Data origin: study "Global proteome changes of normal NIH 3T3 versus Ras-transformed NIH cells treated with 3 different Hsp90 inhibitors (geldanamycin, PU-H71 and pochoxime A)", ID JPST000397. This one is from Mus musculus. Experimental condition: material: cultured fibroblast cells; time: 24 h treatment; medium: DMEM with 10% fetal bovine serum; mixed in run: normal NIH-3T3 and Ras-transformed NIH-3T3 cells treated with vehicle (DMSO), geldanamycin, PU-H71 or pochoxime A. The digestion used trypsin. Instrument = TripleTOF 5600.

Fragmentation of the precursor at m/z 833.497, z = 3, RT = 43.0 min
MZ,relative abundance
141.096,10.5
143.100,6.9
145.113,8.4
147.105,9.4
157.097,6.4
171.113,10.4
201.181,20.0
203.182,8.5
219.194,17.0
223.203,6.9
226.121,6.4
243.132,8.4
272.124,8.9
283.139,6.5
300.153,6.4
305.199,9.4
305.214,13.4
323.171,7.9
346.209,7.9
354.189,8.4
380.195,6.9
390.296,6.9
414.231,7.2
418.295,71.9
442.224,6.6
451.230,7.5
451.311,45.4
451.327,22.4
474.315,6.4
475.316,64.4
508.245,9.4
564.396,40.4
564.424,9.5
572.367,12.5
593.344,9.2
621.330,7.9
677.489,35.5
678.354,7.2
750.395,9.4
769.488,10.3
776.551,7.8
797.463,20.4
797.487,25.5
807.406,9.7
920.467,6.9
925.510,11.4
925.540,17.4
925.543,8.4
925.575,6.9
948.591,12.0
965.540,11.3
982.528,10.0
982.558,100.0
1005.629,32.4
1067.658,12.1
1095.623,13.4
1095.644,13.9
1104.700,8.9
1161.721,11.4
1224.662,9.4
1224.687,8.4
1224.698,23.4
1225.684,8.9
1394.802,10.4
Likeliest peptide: (itraq8)-LGPPQQGLELGVGDGVLLK(itraq8), probability 0.99
Theoretical neutral mass: 2497.4729 Da | Share of listed intensity explained: 65% | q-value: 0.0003 | Source protein: DNA ligase 1 (Lig1, P37913) | Location: 336-354 | Residues the ladder does not order: P4-Q5, D14-G15
Peak annotations:
ion	m/z
int GV	157.097
int GL	171.113
int LE	243.132
int VGD	272.124
int GLE	300.153
tag ion	305.214
int PPQ	323.171
int GPPQ	380.195
a1	390.296
b1	418.295
int PPQQ	451.230
y1	451.311
b2	475.316
y2	564.396
b3	572.367
int PPQQGL	621.330
y3	677.489
a5	769.488
y4	776.551
b5	797.487
b6	925.540
y6	948.591
b7-NH3	965.540
b7	982.558
y7	1005.629
b8	1095.644
y8	1104.700
y9	1161.721
b9	1224.687
b9 isotope	1225.684
b11	1394.802